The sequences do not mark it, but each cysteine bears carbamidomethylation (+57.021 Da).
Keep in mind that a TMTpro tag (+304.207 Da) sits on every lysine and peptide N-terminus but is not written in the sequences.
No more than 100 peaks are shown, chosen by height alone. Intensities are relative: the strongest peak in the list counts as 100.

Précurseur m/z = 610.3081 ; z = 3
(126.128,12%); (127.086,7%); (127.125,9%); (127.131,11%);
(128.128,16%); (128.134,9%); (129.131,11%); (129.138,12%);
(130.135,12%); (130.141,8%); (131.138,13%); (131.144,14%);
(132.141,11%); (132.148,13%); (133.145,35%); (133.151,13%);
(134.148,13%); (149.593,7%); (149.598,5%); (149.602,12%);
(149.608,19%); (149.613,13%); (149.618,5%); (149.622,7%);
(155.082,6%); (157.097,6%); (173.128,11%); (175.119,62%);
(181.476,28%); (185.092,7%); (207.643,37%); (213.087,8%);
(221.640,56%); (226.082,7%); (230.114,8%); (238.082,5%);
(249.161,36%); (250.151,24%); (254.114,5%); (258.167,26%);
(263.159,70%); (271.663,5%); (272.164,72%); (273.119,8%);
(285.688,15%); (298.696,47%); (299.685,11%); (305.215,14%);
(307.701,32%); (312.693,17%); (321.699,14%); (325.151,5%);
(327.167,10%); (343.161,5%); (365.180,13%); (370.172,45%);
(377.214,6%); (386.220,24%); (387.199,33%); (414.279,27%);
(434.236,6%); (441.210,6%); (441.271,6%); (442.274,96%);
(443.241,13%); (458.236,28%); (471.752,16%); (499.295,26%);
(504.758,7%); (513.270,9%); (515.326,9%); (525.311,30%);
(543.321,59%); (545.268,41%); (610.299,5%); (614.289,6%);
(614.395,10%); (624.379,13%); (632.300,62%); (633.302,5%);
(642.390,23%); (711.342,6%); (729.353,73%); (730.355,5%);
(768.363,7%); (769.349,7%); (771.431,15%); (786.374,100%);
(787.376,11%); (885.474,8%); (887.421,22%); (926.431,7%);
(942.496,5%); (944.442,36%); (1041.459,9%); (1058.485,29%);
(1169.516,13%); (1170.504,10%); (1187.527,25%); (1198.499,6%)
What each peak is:
126.128,reporter ion
127.086,internal GP-CO
127.125,reporter ion
127.131,reporter ion
128.128,reporter ion
128.134,reporter ion
129.131,reporter ion
129.138,reporter ion
130.135,reporter ion
130.141,reporter ion
131.138,reporter ion
131.144,reporter ion
132.141,reporter ion
132.148,reporter ion
133.145,reporter ion
133.151,reporter ion
134.148,reporter ion
155.082,internal GP
157.097,internal PS-CO
175.119,y1
185.092,internal PS
213.087,internal PD
221.640,b1++
263.159,b2-H2O++
272.164,b2++
273.119,y2-NH3
305.215,intact tag
312.693,b3-H2O++
321.699,b3++
325.151,internal VEN-H2O
343.161,internal VEN
365.180,y7++
370.172,y3-NH3
377.214,b4-H2O++
386.220,b4++
387.199,y3
414.279,a1
434.236,b5-H2O++
441.210,y4-NH3
442.274,b1
443.241,b5++
458.236,y4
471.752,b6++
513.270,b7-H2O++
515.326,a2
525.311,b2-H2O
543.321,b2
545.268,y5
614.289,y6-H2O
614.395,a3
624.379,b3-H2O
632.300,y6
633.302,y6 13C
642.390,b3
711.342,y7-H2O
729.353,y7
730.355,y7 13C
768.363,y8-H2O
769.349,y8-NH3
771.431,b4
786.374,y8
787.376,y8 13C
885.474,b5
887.421,y9
926.431,y10-H2O
942.496,b6
944.442,y10
1041.459,y11-NH3
1058.485,y11
1169.516,y12-H2O
1170.504,y12-NH3
1187.527,y12
Matches:
1) HTVENGTGPSSAPDR, probability 0.99
Backbone bonds with an ion: 13 of 14; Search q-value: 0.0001; Precursor neutral mass: 1827.902 Da

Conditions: The study's record names Homo sapiens and Mus musculus. Sample conditions: run type: fraction series; material: hippocampus; tmt channels: wild type and Crbn knockout mice (4 each); fraction: 7. Digestion of the proteins employed trypsin. For these measurements the instrument was Orbitrap Eclipse and fragmentation was done by HCD.